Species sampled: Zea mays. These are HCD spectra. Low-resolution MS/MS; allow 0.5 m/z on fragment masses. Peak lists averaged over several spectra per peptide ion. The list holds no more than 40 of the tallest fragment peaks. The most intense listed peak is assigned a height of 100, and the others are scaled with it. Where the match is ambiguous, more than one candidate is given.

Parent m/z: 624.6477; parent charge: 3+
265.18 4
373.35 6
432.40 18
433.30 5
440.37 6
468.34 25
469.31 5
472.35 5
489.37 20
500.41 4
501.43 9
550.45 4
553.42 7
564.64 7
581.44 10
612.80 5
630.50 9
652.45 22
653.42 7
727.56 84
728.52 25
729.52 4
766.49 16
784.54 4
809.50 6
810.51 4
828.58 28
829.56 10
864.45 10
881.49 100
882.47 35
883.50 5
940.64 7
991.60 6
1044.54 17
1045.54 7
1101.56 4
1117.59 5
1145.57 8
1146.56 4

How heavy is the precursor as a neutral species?
A neutral mass of 1870.921 Da follows from (m/z − 1.00728) × 3.

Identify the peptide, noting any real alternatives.
RFQGYNDYTPEQLIK (99%)

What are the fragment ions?
y3 at 373.35, b3 or b7-H2O++ at 432.40, b4-NH3 at 472.35, b4 at 489.37, y4 at 501.43, y5 at 630.50, b5 at 652.45, b5 isotope at 653.42, y6 at 727.56, y6 isotope at 728.52, b6 at 766.49, y7 at 828.58, y7 isotope at 829.56, b7-NH3 at 864.45, b7 at 881.49, b7 isotope at 882.47, y8 at 991.60, b8 at 1044.54, b8 isotope at 1045.54, b9 at 1145.57, b9 isotope at 1146.56

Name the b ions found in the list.
b4, b5, b6, b7, b8 and b9.

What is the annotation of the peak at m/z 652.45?
You are looking at b5 at m/z 652.45, which corresponds to the first 5 residues (RFQGY), charge 1+.